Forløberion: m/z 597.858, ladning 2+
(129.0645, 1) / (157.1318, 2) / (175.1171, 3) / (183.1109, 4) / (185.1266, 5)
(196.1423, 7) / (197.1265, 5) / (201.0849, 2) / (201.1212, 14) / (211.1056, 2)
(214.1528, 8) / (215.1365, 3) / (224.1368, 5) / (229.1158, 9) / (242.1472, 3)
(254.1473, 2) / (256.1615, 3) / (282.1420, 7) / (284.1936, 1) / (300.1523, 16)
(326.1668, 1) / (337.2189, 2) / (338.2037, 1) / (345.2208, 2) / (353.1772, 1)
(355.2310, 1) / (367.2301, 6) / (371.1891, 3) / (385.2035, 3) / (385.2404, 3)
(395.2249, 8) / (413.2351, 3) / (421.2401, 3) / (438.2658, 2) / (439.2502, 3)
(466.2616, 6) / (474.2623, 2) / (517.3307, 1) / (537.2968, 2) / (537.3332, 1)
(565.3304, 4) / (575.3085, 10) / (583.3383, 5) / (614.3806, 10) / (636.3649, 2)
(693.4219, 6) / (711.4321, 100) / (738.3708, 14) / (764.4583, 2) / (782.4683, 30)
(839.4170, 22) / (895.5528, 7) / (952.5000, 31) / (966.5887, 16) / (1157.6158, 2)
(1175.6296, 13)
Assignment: EVALAPPGTIVK (toss-up, 50%) / EVALAPPGTVLK (toss-up, 50%)
The evidence is split between these peptides.
Fragment ions (top candidate): 157.1318 internal-AL-CO, 185.1266 internal-AL, 197.1265 internal-TI-H2O, 201.1212 a2, 211.1056 b2-H2O, 215.1365 internal-TI, 229.1158 b2, 256.1615 internal-ALA, 282.1420 b3-H2O, 284.1936 internal-VAL, 300.1523 b3, 353.1772 internal-PPGT, 355.2310 internal-VALA, 385.2404 a4, 395.2249 b4-H2O, 413.2351 b4, 466.2616 b5-H2O, 517.3307 y5, 565.3304 internal-PPGTIV, 614.3806 y6, 693.4219 y7-H2O, 711.4321 y7, 764.4583 y8-H2O, 782.4683 y8, 895.5528 y9, 966.5887 y10

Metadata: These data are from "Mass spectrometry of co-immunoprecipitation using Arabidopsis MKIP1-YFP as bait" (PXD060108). The sample analysed here came from Arabidopsis thaliana. The sample: strain: Col-0; extract: anti-YFP co-immunoprecipitate. Enzyme used for proteolysis: trypsin. The measurements were made on Q Exactive. These are deconvoluted peaks, so an ion of higher charge, the precursor included, can appear at its 1+ m/z.